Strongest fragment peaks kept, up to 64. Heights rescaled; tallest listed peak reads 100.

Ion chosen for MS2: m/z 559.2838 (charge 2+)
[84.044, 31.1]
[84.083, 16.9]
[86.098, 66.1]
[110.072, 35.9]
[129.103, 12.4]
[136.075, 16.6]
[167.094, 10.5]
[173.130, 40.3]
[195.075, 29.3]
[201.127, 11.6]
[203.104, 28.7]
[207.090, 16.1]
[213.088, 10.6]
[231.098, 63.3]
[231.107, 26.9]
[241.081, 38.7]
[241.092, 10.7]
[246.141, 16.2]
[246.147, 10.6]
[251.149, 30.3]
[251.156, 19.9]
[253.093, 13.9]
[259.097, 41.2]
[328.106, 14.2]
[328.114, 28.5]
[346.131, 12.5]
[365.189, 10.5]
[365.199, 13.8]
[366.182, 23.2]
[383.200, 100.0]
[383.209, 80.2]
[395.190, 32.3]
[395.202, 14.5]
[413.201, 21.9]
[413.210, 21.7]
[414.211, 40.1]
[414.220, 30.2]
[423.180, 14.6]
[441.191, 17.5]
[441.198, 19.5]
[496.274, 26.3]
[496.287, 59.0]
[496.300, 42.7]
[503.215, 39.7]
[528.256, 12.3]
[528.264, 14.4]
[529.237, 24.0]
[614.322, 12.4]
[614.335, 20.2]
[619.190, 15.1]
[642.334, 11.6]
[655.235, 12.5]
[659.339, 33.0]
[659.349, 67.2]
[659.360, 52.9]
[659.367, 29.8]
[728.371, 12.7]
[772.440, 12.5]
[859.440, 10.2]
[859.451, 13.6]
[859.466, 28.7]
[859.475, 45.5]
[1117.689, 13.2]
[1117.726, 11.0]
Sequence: EESLYIHNI
Match probability: 0.50
Next best: EESIYIHNI (0.50)
The sequence fits with Ile and with Leu.
Marked peaks for the leading candidate: 84.04 E-H2O immonium; 86.10 L/I immonium; 110.07 H immonium; 136.08 Y immonium; 231.10 a(2); 241.08 b(2)-H2O; 246.15 y(2); 259.10 b(2); 328.11 b(3)-H2O; 346.13 b(3); 366.18 y(3)-NH3; 383.20 y(3); 441.20 b(4)-H2O; 496.29 y(4); 528.26 internal YIHN; 642.33 y(5)-NH3; 659.35 y(5); 772.44 y(6); 859.47 y(7)

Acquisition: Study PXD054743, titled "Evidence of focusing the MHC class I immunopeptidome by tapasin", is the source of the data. The sample was taken from Homo sapiens. The experiment did not involve protease digestion of the sample. The mass spectrometer was TripleTOF 5600.